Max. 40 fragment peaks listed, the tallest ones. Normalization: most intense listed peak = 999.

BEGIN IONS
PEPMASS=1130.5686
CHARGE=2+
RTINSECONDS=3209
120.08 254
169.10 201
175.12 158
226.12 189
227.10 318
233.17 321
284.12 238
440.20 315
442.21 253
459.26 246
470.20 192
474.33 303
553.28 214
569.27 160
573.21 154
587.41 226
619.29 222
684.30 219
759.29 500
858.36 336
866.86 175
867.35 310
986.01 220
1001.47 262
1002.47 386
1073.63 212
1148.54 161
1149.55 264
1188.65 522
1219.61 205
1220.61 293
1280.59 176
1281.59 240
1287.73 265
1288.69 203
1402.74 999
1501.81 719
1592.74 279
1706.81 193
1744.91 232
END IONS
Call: SSDPEGWVDVDKN[Deamidated]SGVITILK
How sure: 75%
Close rivals: none found
Precursor neutral mass: 2259.123 Da
Fragment matches: 474.33 [y4]; 573.21 [b6]; 587.41 [y5]; 759.29 [b7]; 858.36 [b8]; 986.01 [y18^2]; 1073.63 [y10]; 1188.65 [y11]; 1287.73 [y12]; 1501.81 [y14]; 1744.91 [y16]

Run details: Organism of origin: Bos taurus. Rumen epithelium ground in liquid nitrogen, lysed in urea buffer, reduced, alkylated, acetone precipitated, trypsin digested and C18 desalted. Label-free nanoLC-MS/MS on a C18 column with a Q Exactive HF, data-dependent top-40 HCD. Sample details: strain: Holstein; material: rumen epithelium. Protease for the digest: trypsin. The instrument was Q Exactive HF, and the fragmentation method was HCD.